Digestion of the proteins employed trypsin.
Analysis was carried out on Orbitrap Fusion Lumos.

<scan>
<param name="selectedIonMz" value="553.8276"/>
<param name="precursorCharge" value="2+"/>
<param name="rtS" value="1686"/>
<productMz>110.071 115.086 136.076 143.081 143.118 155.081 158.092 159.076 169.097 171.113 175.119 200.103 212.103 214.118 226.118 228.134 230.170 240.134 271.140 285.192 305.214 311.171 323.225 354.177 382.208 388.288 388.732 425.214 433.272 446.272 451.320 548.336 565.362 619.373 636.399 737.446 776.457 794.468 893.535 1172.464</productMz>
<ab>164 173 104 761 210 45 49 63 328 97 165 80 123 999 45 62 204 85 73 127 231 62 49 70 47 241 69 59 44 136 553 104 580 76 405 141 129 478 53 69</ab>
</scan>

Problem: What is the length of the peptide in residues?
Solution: The peptide has 9 residues.

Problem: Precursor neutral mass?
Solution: The expression (m/z − 1.00728) × 2 evaluates to 1105.641 Da.

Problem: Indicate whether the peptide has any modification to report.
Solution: Yes, this peptide carries a TMTpro tag on K9.

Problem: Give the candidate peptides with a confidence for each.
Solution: AAAVGTANK[TMTpro] - almost certain

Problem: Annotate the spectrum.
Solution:
m/z 451.320: y1
m/z 565.362: y2
m/z 636.399: y3
m/z 737.446: y4
m/z 794.468: y5
m/z 893.535: y6
m/z 143.081: b2
m/z 214.118: b3
m/z 548.336: y2-NH3
m/z 619.373: y3-NH3
m/z 776.457: y5-H2O
m/z 388.732: y5-H2O++
m/z 115.086: a2
m/z 143.118: internal AV-CO
m/z 159.076: internal GT
m/z 171.113: internal AV
m/z 228.134: internal AVG
m/z 305.214: intact tag

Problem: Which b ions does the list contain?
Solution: b2 and b3.

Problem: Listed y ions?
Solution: y1, y2, y3, y4, y5 and y6.

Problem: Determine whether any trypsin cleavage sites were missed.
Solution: None.

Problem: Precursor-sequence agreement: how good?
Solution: The m/z should be 553.8281 in theory, so the error is -0.9 ppm.